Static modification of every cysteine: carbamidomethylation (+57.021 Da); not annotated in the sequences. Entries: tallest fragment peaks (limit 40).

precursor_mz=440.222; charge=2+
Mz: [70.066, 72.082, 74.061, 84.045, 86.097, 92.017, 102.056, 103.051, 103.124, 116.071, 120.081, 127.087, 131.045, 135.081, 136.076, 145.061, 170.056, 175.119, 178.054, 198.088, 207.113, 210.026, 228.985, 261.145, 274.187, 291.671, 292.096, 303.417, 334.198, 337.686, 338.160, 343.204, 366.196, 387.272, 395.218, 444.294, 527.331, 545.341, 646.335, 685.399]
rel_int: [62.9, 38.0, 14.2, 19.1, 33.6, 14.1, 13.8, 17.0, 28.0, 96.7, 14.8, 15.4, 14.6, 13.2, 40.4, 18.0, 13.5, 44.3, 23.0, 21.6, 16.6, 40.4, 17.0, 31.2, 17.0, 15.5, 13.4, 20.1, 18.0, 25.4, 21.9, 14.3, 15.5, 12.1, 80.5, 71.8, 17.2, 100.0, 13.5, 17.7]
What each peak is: y1 = 175.119 | y2 = 274.187 | y3 = 387.272 | y4 = 444.294 | y5 = 545.341 | b1 = 131.045 | y5-H2O = 527.331 | y6-H2O²⁺ = 337.686 | y7-CH4SO = 685.399 | y7-H2O²⁺ = 366.196 | b2-H2O = 170.056 | a1 = 103.051 | imm(V) = 72.082 | imm(T) = 74.061 | imm(L/I) = 86.097
Interpretation: [Carbamyl]-SGM[Oxidation]TGLVR [highly likely]
Modifications: carbamylation on the N-terminus and oxidation on M3 | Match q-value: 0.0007 | Protein's organism: Candidatus Nitrospira | Residues the ladder does not order: G2-M3

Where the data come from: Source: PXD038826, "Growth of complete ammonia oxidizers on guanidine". The biological source of the sample is Candidatus Nitrospira inopinata. Proteolysis: trypsin. Tandem mass spectra were obtained on Q Exactive HF by means of HCD fragmentation.